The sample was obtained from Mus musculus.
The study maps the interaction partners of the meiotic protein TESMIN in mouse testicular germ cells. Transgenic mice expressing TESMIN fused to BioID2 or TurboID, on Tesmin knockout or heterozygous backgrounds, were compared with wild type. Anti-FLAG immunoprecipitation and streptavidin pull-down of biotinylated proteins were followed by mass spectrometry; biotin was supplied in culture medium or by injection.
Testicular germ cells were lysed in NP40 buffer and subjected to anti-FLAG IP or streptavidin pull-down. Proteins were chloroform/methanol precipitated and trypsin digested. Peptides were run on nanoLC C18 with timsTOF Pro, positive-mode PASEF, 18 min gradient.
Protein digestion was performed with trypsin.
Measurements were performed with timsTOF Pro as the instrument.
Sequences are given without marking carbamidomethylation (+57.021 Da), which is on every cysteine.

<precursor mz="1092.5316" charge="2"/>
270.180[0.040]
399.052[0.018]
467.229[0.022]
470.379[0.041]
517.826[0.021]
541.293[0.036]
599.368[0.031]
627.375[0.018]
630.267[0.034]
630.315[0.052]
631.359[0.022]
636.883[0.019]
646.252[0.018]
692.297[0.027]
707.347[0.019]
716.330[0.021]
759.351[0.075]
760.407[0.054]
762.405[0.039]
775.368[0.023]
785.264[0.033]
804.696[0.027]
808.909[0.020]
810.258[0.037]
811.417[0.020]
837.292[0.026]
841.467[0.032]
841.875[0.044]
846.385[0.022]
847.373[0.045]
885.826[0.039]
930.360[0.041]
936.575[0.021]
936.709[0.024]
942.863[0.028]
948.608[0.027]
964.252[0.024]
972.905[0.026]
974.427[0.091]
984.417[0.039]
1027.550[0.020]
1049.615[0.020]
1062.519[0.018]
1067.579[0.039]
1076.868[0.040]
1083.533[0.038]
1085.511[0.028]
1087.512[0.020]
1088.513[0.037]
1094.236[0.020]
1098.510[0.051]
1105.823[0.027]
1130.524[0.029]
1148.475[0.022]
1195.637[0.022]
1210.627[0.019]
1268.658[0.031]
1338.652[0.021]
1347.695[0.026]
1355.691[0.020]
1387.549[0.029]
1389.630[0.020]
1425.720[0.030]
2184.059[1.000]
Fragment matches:
y5	631.36
y6 +E	760.41
y10	1210.63
y11 +Q	1338.65
y12 +S	1425.72
b6	630.32
b7 +E	759.35
b8 +S	846.39
b9 +Q	974.43
b10 +I	1087.51
parent-H2O²⁺	1083.53
parent	2184.06
Possible peptides:
1) AEITSQESQISSYEEELLK (0.90)
Precursor mass error: +0.2 ppm
Intensity explained: 49%
Bond coverage: 7 of 18
Protein: Epidermal growth factor receptor substrate 15 (Eps15, P42567)